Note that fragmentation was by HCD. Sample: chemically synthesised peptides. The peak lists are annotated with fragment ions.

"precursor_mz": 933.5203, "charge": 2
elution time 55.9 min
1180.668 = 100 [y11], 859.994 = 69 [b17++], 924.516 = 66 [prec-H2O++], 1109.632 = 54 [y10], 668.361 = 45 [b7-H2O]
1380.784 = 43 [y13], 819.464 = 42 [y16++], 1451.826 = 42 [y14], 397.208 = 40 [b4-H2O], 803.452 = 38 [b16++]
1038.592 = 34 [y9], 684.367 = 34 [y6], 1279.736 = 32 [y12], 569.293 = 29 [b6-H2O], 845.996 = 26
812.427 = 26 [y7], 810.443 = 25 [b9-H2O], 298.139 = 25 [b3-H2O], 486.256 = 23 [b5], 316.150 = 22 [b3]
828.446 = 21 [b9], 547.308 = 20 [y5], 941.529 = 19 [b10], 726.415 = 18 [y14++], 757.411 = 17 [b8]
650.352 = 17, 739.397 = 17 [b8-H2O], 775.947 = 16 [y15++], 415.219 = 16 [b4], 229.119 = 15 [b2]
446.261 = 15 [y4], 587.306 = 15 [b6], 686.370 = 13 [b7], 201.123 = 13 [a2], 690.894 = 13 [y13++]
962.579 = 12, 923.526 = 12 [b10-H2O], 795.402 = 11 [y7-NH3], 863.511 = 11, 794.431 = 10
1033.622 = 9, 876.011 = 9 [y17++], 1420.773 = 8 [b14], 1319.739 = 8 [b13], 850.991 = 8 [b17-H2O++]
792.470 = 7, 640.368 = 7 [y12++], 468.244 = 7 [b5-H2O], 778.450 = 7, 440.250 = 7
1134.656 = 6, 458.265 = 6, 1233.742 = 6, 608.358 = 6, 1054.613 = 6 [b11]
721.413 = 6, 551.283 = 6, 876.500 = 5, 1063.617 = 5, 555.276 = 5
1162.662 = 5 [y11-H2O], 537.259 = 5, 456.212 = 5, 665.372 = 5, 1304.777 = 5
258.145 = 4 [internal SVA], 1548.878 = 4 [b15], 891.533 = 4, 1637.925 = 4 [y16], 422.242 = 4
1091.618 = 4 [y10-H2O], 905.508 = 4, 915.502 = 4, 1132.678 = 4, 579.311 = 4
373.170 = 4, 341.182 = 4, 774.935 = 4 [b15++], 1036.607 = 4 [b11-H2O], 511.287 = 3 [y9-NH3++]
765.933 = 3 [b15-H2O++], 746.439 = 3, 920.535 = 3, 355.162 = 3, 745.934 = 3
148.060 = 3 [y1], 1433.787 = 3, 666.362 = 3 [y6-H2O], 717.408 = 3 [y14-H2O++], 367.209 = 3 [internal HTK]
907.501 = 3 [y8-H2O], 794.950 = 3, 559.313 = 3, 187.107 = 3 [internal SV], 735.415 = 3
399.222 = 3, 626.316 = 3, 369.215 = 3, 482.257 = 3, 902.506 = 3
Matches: {"DISVATVAAILQHTKGLE": 0.99}
Molecular formula: C82H140N22O27 | Error: +0.1 ppm